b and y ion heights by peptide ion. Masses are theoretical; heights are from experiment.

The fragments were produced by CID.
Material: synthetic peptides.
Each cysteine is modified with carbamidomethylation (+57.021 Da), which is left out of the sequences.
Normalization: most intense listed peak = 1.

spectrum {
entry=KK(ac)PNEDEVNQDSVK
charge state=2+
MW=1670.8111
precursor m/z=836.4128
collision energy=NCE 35
299.208	0.230 "b2"
333.213	0.060 "y3"
448.240	0.020 "y4"
576.299	0.020 "y5"
612.796	0.010 "b10^2"
638.786	0.040 "y11^2"
639.346	0.040 "b5"
670.310	0.010 "b11^2"
687.313	0.090 "y12^2"
690.342	0.080 "y6"
713.826	0.030 "b12^2"
754.373	0.120 "b6"
763.360	0.060 "b13^2"
772.365	0.880 "y13^2"
789.410	0.060 "y7"
883.416	0.030 "b7"
918.453	0.130 "y8"
982.484	0.060 "b8"
1033.480	0.080 "y9"
1096.527	0.030 "b9"
1162.522	0.030 "y10"
1224.585	0.010 "b10"
1276.565	0.030 "y11"
1339.612	0.100 "b11"
1373.618	1.000 "y12"
1525.713	0.040 "b13"
1543.724	0.010 "y13"
}

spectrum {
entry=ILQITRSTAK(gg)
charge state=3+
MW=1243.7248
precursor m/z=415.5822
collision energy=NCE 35
227.175	0.360 "b2"
261.156	0.160 "y1"
332.193	0.150 "y2"
338.690	0.040 "y5^2"
355.234	0.180 "b3"
363.237	0.180 "b6^2"
389.214	0.210 "y6^2"
406.753	0.080 "b7^2"
433.241	0.020 "y3"
445.756	0.390 "y7^2"
457.277	0.050 "b8^2"
468.318	0.040 "b4"
492.795	0.050 "b9^2"
509.786	1.000 "y8^2"
520.273	0.090 "y4"
566.328	0.470 "y9^2"
569.366	0.020 "b5"
777.421	0.030 "y6"
}

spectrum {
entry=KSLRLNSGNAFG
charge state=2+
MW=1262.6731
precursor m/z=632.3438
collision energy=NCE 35
223.108	0.030 "y2"
465.209	0.020 "y5"
468.238	0.030 "y9^2"
485.319	0.100 "b4"
521.294	0.580 "b10^2"
552.241	0.020 "y6"
568.296	0.030 "y11^2"
594.828	1.000 "b11^2"
598.404	0.030 "b5"
712.446	0.080 "b6"
779.368	0.010 "y8"
799.478	0.030 "b7"
856.500	0.030 "b8"
935.469	0.020 "y9"
970.543	0.060 "b9"
1041.580	0.090 "b10"
1048.553	0.030 "y10"
1135.585	0.140 "y11"
}

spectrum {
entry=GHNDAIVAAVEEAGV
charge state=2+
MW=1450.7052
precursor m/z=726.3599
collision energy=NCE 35
246.145	0.080 "y3"
375.187	0.070 "y4"
424.158	0.040 "b4"
425.214	0.040 "b9^2"
474.749	0.050 "b10^2"
495.195	0.110 "b5"
504.230	0.370 "y5"
539.270	0.060 "b11^2"
603.298	0.880 "y6"
608.279	0.550 "b6"
639.310	0.510 "b13^2"
667.820	0.410 "b14^2"
674.336	0.380 "y7"
697.849	0.020 "y14^2"
707.347	0.720 "b7"
745.373	0.390 "y8"
778.384	0.570 "b8"
844.441	0.430 "y9"
849.421	0.760 "b9"
948.490	1.000 "b10"
957.525	0.050 "y10"
1077.532	0.250 "b11"
1206.575	0.200 "b12"
1277.612	0.050 "b13"
1334.634	0.010 "b14"
}

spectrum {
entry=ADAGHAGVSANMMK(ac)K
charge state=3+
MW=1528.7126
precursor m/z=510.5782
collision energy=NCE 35
147.113	0.040 "y1"
159.113	0.030 "y2^2"
187.071	0.160 "b2"
258.108	0.050 "b3"
290.153	0.060 "y4^2"
315.130	0.010 "b4"
317.218	0.180 "y2"
340.162	0.140 "b8^2"
347.175	0.240 "y5^2"
382.693	0.200 "y6^2"
383.678	0.190 "b9^2"
419.196	0.370 "b10^2"
426.209	0.290 "y7^2"
448.259	1.000 "y3"
452.189	0.050 "b5"
476.218	0.490 "b11^2"
504.254	0.340 "y9^2"
523.226	0.030 "b6"
539.773	0.020 "y10^2"
541.738	0.460 "b12^2"
579.299	0.460 "y4"
580.247	0.160 "b7"
607.258	0.080 "b13^2"
608.302	0.060 "y11^2"
636.813	0.170 "y12^2"
672.332	0.720 "y13^2"
679.316	0.480 "b8"
692.311	0.480 "b14^2"
693.342	0.800 "y5"
729.845	0.070 "y14^2"
764.379	0.120 "y6"
766.348	0.200 "b9"
837.385	0.150 "b10"
851.411	0.090 "y7"
951.428	0.080 "b11"
1213.509	0.010 "b13"
}

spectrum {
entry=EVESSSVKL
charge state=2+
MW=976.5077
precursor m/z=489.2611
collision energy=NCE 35
229.118	0.200 "b2"
260.197	0.610 "y2"
310.684	0.020 "y6^2"
358.161	0.600 "b3"
359.265	0.170 "y3"
375.206	0.310 "y7^2"
423.714	0.360 "b8^2"
424.740	0.170 "y8^2"
445.193	0.090 "b4"
446.297	1.000 "y4"
532.225	0.040 "b5"
533.329	0.260 "y5"
619.257	0.040 "b6"
620.361	0.560 "y6"
718.325	0.160 "b7"
749.404	0.380 "y7"
846.420	0.170 "b8"
848.472	0.020 "y8"
}

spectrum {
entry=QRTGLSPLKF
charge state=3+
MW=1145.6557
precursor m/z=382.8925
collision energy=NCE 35
166.086	0.120 "y1"
252.663	0.800 "y4^2"
278.664	0.150 "b5^2"
285.167	0.020 "b2"
294.181	0.040 "y2"
296.179	0.600 "y5^2"
322.180	0.660 "b6^2"
352.721	0.030 "y6^2"
407.265	0.080 "y3"
427.248	0.020 "b8^2"
431.755	0.020 "y8^2"
443.236	0.070 "b4"
491.296	0.180 "b9^2"
504.318	1.000 "y4"
509.806	0.020 "y9^2"
556.320	0.400 "b5"
591.350	0.210 "y5"
643.352	0.200 "b6"
853.489	0.020 "b8"
}